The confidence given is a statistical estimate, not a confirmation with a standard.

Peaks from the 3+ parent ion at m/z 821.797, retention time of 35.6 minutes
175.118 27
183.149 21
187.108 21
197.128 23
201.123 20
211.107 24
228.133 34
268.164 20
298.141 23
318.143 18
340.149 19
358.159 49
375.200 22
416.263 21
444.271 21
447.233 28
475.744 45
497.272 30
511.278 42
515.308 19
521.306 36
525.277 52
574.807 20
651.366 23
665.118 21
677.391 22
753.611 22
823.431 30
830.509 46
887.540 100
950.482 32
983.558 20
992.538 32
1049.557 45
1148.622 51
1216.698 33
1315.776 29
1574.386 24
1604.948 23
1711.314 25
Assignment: VPFIH[Carbamidomethyl]VGNQVVSELGPIVQFVK
Certainty: 0.35
Close rivals: other, probability 0.65
Measured neutral mass: 2462.369 Da
Peak labels: [(521.306, "y4"), (830.509, "y7 +PIV"), (887.540, "y8 +G"), (444.271, "y8^2+"), (1216.698, "y11 +SEL"), (1315.776, "y12 +V"), (197.128, "b2 +VP"), (651.366, "b5 +FIH[Carbamidomethyl]"), (1049.557, "b9"), (525.277, "b9^2+"), (1148.622, "b10 +V"), (574.807, "b10^2+"), (268.164, "internal LGP"), (375.200, "internal VQF")]

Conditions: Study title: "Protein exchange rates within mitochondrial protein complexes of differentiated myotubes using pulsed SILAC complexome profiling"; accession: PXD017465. The sample derives from Mus musculus. Experimental condition: strain: C2C12; material: differentiated myotubes, mitochondrial fraction; treatment: pulsed SILAC heavy arginine and lysine; time: 7 hours labelling. Protease used: trypsin. Run on Q Exactive, fragmented with HCD.